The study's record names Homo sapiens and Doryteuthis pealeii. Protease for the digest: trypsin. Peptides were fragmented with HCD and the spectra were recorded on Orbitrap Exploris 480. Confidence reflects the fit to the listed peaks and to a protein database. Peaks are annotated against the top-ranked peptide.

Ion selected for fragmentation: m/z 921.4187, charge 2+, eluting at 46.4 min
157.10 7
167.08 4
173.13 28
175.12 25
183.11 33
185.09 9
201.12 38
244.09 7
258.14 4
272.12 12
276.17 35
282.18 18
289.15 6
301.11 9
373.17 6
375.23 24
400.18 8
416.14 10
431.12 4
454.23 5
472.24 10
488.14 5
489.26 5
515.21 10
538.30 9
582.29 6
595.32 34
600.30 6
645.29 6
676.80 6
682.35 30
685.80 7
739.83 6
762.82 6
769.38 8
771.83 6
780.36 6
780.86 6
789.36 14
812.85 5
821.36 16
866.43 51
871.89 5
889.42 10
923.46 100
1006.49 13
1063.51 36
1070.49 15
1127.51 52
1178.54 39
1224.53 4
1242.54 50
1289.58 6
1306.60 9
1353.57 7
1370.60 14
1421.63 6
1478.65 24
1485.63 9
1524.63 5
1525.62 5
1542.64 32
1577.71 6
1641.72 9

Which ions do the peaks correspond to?
157.10 is int(VG), 167.08 is int(PS-H2O), 173.13 is a2, 175.12 is y1, 183.11 is b2-H2O, 185.09 is int(PS), 201.12 is b2, 244.09 is int(DQ), 258.14 is int(TVG), 272.12 is int(VGD), 276.17 is y2, 282.18 is b3-H2O, 301.11 is int(GDQ), 373.17 is int(TVGD), 375.23 is y3, 400.18 is int(VGDQ), 416.14 is int(GDQN[Deamidated]), 454.23 is b5-H2O, 472.24 is b5, 538.30 is y4, 582.29 is b6-H2O, 595.32 is y5, 600.30 is b6, 676.80 is y13-H2O++, 682.35 is y6, 685.80 is y13++, 739.83 is y15-CH4SO++, 762.82 is y15-H2O++, 769.38 is y7, 771.83 is y15++, 789.36 is y16-CH4SO++, 812.85 is y16-NH3++, 821.36 is y16++, 866.43 is y8, 871.89 is y17++, 889.42 is precursor-CH4SO++, 923.46 is y9, 1006.49 is y10-CH4SO, 1063.51 is y11-CH4SO, 1070.49 is y10, 1127.51 is y11, 1178.54 is y12-CH4SO, 1224.53 is y12-H2O, 1242.54 is y12, 1306.60 is y13-CH4SO, 1353.57 is y13-NH3, 1370.60 is y13, 1421.63 is y14-CH4SO, 1478.65 is y15-CH4SO, 1485.63 is y14, 1524.63 is y15-H2O, 1525.62 is y15-NH3, 1542.64 is y15, 1577.71 is y16-CH4SO, 1641.72 is y16

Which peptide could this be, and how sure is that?
1. VTVGDQN[Deamidated]GM[Oxidation]GPSSGYVTR	99%